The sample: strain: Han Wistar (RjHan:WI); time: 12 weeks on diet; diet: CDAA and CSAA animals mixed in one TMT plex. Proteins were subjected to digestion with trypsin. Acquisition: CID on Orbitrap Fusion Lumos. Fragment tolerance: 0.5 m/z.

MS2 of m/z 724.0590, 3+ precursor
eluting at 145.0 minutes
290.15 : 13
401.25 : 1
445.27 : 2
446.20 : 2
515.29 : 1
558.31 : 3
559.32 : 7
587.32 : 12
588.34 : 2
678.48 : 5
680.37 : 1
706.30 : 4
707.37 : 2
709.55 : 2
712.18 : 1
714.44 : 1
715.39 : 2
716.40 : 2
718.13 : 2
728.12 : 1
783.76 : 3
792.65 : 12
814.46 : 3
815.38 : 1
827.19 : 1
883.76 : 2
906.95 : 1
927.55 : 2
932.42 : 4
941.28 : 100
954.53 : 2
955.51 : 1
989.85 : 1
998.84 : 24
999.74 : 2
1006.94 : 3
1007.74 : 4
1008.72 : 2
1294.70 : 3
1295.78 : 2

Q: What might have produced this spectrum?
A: [TMT6plex]-EIDQVIGSQRVPTLDDR - 0.99

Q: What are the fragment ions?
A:
941.28 b15(2+)
998.84 b16(2+)
290.15 y2
792.65 y14(2+)
587.32 b3
559.32 a3
678.48 b10(2+)
814.46 b5
716.40 y6
718.13 precursor-H2O(3+)
715.39 b4
588.34 b3 13C
927.55 b6